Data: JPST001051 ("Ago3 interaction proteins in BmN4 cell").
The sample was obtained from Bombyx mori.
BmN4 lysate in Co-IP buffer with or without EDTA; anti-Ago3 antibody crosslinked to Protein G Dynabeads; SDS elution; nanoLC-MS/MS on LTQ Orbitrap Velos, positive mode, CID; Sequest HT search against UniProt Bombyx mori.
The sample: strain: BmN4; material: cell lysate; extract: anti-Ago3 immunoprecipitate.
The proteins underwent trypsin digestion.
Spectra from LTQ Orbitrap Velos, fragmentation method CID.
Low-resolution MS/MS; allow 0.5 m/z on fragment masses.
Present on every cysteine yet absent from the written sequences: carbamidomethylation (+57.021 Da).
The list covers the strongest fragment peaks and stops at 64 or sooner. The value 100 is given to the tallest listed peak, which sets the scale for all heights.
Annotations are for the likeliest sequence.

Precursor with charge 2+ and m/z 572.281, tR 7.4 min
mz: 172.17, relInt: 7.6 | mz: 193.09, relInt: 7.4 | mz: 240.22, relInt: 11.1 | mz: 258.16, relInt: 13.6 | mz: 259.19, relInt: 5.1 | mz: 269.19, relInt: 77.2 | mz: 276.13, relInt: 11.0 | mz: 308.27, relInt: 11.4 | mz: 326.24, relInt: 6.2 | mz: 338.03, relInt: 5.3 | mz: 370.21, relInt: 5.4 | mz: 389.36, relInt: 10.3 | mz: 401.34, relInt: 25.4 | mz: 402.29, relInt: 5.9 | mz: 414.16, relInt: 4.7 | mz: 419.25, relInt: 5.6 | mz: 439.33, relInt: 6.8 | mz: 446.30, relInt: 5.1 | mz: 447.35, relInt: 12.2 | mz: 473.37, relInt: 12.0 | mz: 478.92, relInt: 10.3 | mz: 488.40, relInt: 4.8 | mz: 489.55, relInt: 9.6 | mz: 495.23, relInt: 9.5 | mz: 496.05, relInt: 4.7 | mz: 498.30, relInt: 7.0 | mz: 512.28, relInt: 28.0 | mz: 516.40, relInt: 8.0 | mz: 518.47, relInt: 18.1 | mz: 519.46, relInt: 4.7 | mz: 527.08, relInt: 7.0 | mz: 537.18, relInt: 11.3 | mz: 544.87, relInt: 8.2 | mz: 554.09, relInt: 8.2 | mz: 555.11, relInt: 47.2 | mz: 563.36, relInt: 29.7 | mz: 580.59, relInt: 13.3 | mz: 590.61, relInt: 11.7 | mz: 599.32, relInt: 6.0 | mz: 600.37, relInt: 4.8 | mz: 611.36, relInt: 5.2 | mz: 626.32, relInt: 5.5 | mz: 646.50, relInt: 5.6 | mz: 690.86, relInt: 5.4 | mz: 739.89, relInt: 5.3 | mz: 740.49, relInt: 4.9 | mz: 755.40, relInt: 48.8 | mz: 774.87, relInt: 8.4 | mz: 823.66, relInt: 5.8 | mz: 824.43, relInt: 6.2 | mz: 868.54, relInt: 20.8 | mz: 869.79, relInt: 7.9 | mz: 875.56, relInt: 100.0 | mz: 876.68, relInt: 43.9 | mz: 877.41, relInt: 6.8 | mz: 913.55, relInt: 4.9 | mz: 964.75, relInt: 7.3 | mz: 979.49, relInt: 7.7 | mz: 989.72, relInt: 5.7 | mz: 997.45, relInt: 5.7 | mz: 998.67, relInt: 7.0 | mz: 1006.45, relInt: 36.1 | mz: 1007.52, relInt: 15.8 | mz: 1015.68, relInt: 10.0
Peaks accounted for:
276.13 y2 +EK
389.36 y3 +L
518.47 y4 +E
646.50 y5 +Q
875.56 y7 +TQ
1006.45 y8 +M
269.19 b2 +HM
370.21 b3 +T
498.30 b4 +Q
626.32 b5 +Q
755.40 b6 +E
868.54 b7 +L
997.45 b8 +E
258.16 y2-H2O
979.49 b8-H2O
563.36 precursor-H2O++
519.46 y4 M+1
876.68 y7 M+1
1007.52 y8 M+1
Candidate peptides: {"HMTQQELEK": "99%"}
Intensity explained: 53% | Observed mass: 1142.547 Da